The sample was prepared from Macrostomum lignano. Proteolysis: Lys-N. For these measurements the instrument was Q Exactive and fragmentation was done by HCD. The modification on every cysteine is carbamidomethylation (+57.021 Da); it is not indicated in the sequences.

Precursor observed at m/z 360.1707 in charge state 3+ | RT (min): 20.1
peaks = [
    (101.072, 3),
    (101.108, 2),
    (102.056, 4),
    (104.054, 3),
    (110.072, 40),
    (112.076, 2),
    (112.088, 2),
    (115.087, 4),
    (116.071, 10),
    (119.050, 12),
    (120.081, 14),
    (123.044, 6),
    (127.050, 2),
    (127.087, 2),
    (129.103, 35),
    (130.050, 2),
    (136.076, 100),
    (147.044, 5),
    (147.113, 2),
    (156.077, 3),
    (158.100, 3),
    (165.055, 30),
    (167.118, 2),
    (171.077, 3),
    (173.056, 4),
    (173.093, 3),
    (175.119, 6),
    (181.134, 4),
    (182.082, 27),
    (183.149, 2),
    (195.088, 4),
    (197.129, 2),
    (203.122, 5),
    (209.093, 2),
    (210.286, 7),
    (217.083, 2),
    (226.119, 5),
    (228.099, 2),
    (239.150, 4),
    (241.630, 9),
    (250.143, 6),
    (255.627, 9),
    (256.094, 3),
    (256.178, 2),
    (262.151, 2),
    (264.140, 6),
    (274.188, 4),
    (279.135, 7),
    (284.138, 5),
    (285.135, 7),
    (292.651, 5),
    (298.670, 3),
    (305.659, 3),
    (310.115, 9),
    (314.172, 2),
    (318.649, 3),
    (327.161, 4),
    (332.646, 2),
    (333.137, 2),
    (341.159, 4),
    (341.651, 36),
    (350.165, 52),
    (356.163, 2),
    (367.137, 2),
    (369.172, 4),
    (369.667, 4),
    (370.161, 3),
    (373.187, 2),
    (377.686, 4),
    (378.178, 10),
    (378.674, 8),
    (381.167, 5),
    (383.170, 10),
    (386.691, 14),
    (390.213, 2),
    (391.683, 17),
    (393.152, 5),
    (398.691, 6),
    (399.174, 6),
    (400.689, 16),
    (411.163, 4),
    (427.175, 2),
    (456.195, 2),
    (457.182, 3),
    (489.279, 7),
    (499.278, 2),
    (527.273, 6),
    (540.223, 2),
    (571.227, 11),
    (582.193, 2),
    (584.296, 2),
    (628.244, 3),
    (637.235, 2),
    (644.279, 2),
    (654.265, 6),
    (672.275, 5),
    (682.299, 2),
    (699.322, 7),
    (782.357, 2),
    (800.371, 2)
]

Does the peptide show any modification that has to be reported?
No.

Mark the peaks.
m/z 136.08: immonium Y
m/z 350.17: b6^2+
m/z 110.07: immonium H
m/z 341.65: b6-NH3^2+
m/z 182.08: y1
m/z 391.68: b7-H2O^2+
m/z 400.69: b7^2+
m/z 120.08: immonium F
m/z 310.12: internal-HGD
m/z 255.63: b4-NH3^2+
m/z 279.14: y2
m/z 699.32: b6
m/z 285.14: internal-FH
m/z 264.14: b4^2+
m/z 527.27: b4
m/z 226.12: b2-NH3
m/z 284.14: b5-NH3^2+
m/z 292.65: b5^2+
m/z 341.16: b6-H2O^2+
m/z 195.09: internal-HG
m/z 173.06: internal-GD
m/z 411.16: internal-HGDT
m/z 457.18: internal-FHGD
m/z 584.30: b5
m/z 782.36: b7-H2O
m/z 499.28: a4
m/z 682.30: b6-NH3
m/z 101.11: a1
m/z 800.37: b7
m/z 390.21: b3
m/z 217.08: internal-DT
m/z 373.19: b3-NH3

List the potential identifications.
KNFHGDTPY
How sure: 0.99

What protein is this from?
Calreticulin (BOX15_Mlig004264g3, A0A267FN87), residues 119 to 127.

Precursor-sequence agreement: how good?
The mass error is +2.1 ppm, as the calculated m/z is 360.1699.